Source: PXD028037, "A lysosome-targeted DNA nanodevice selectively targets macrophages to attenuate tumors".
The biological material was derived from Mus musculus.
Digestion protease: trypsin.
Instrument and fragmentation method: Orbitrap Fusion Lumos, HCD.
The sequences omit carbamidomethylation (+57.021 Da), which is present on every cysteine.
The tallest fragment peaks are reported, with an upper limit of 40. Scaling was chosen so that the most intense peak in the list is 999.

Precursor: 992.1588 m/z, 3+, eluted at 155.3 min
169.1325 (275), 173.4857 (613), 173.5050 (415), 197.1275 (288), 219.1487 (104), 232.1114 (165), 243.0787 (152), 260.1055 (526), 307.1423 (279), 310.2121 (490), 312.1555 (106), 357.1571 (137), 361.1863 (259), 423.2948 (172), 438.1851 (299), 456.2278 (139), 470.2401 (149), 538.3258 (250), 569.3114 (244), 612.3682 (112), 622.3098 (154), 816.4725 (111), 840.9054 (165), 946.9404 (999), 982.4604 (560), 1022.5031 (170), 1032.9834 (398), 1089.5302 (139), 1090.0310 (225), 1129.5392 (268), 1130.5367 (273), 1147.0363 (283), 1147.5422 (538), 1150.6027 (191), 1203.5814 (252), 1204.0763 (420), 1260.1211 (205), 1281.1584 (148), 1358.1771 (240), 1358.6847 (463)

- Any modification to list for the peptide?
  No, none.

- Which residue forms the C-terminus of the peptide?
  Lysine, i.e. K.

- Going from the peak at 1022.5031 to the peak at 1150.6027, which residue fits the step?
  A residue mass of 128.0950, that of lysine (K), matches the observed gap of 128.0996.

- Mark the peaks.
  169.1325 internal PV-CO, 197.1275 internal PV, 232.1114 a2, 260.1055 b2, 307.1423 y2, 310.2121 internal PVL, 357.1571 b3, 361.1863 y6^2+, 423.2948 internal PVLI, 438.1851 y3, 456.2278 b4, 470.2401 internal CPVL, 538.3258 internal PVLID, 569.3114 b5, 622.3098 y5, 840.9054 y15^2+, 946.9404 y17^2+, 982.4604 y18^2+, 1022.5031 y9, 1032.9834 y19^2+, 1089.5302 y20^2+, 1090.0310 y20^2+ iso1, 1147.0363 y21^2+, 1147.5422 y21^2+ iso1, 1150.6027 y10, 1203.5814 y22^2+, 1204.0763 b23-NH3^2+, 1260.1211 y23^2+, 1358.1771 y25^2+, 1358.6847 y25^2+ iso1

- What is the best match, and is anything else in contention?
  VCPVLIDLTAPDSNDDVKTEAVAIMCK (99%)

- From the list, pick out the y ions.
  y2, y3, y5, y6, y9, y10, y15, y17, y18, y19, y20, y21, y22, y23 and y25.

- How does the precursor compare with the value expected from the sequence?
  The computed m/z is 992.1572; the error is therefore +1.6 ppm.

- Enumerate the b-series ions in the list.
  b2, b3, b4 and b5.